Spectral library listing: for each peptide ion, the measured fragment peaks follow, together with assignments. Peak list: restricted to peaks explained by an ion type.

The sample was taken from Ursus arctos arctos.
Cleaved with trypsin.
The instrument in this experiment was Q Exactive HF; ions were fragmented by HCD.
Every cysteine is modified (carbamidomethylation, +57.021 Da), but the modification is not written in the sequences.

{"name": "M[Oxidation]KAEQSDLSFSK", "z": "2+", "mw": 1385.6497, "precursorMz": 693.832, "moz": [120.081, 129.103, 130.087, 147.113, 212.140, 216.135, 234.145, 259.111, 276.138, 283.176, 347.176, 381.214, 468.247, 476.220, 581.332, 620.316, 661.833, 684.826, 685.324, 696.360, 742.338, 783.391, 806.338, 893.433, 894.420, 911.446, 919.415, 988.439, 1006.461, 1022.479, 1040.492, 1093.518, 1111.528, 1239.626], "intensity": [229, 952, 146, 277, 529, 166, 551, 78, 445, 109, 274, 296, 396, 76, 323, 141, 451, 60, 74, 108, 55, 366, 114, 64, 137, 277, 57, 67, 98, 162, 588, 89, 999, 72], "annotation": ["Imm-F", "y1-18", "y1-17", "y1", "b2-64", "y2-18", "y2", "b2-17", "b2", "b3-64", "b3", "y3", "y4", "b4", "y5", "y11^2", "precursor-64^2", "precursor-18^2", "precursor-17^2", "y6", "b7-64", "y7", "b7", "y8-18", "y8-17", "y8", "b8", "b9-18", "b9", "y9-18", "y9", "y10-18", "y10", "y11"]}
Confidence in the match: 0.99

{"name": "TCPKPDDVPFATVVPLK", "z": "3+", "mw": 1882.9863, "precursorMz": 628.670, "moz": [130.087, 147.113, 173.129, 183.149, 197.129, 201.124, 211.145, 217.134, 226.155, 234.091, 245.129, 254.150, 260.197, 262.086, 272.161, 316.166, 328.114, 339.239, 357.250, 407.673, 417.214, 427.181, 456.208, 456.318, 486.301, 516.282, 553.262, 555.386, 615.355, 652.331, 656.435, 727.473, 814.341, 874.541, 885.411, 895.398, 913.410, 971.594, 1397.771], "intensity": [77, 168, 48, 112, 45, 60, 98, 417, 381, 81, 246, 118, 75, 312, 42, 159, 138, 51, 999, 48, 70, 162, 48, 202, 245, 132, 293, 87, 133, 642, 254, 545, 359, 339, 62, 52, 374, 296, 52], "annotation": ["y1-17", "y1", "int. TV-28", "int. PL-28", "int. VP", "int. TV", "int. PL", "int. PF-28", "int. PK", "a2", "int. PF", "int. ATV-18", "y2", "b2", "int. ATV", "int. PFA", "int. PDD", "y3-18", "y3", "b7^2", "int. PFAT", "int. PDDV", "int. KPDD", "y4", "y9^2", "int. PFATV", "int. PKPDD", "y5", "int. PFATVV", "int. PKPDDV", "y6", "y7", "b7", "y8", "a8", "b8-18", "b8", "y9", "y13"]}
Confidence in the match: 0.99

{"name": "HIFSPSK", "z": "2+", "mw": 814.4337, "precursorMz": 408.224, "moz": [60.045, 70.066, 84.081, 86.097, 101.108, 110.072, 120.081, 129.102, 130.087, 147.113, 157.097, 185.092, 216.135, 223.156, 234.145, 251.150, 261.160, 313.187, 331.198, 380.207, 398.220, 400.218, 418.230, 467.241, 485.251, 547.286, 565.300], "intensity": [42, 586, 401, 332, 23, 999, 77, 363, 213, 235, 31, 68, 54, 699, 115, 373, 17, 67, 390, 125, 58, 25, 108, 118, 175, 45, 119], "annotation": ["Imm-S", "Imm-P", "Imm-K-17", "Imm-L/I", "Imm-K", "Imm-H", "Imm-F", "y1-18", "y1-17", "y1", "int. SP-28", "int. SP", "y2-18", "a2", "y2", "b2", "int. IF", "y3-18", "y3", "b3-18", "b3", "y4-18", "y4", "b4-18", "b4", "y5-18", "y5"]}
Confidence in the match: 0.99

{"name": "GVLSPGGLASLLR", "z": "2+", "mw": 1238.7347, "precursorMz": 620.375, "moz": [86.097, 129.102, 157.098, 175.119, 201.124, 270.182, 442.270, 488.321, 729.469, 786.486, 883.539, 970.573], "intensity": [812, 540, 234, 128, 244, 244, 479, 80, 127, 282, 999, 315], "annotation": ["Imm-L/I", "a2", "b2", "y1", "int. LS", "b3", "y9^2", "y4", "y7", "y8", "y9", "y10"]}
Confidence in the match: 0.99

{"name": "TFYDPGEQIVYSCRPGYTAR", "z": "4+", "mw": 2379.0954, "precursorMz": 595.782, "moz": [175.119, 221.128, 242.150, 249.123, 284.124, 412.183, 490.740, 527.211, 534.256, 615.788, 618.631, 664.346, 665.323, 681.282, 721.865, 777.378, 785.898, 810.325, 878.931, 927.451, 927.946, 938.386, 1050.479, 1051.485, 1213.544], "intensity": [326, 422, 60, 166, 146, 186, 83, 150, 283, 889, 55, 230, 999, 97, 369, 85, 123, 106, 94, 70, 94, 188, 105, 106, 46], "annotation": ["y1", "a2", "int. QI", "b2", "int. PGE", "b3", "y8^2", "b4", "y9^2", "y10^2", "y16^3", "y6", "y11^2", "b6", "y12^2", "y13-17^2", "y13^2", "b7", "y15^2", "y16^2", "y16^2 iso1", "b8", "y9-17", "b9", "y10-17"]}
Confidence in the match: 0.99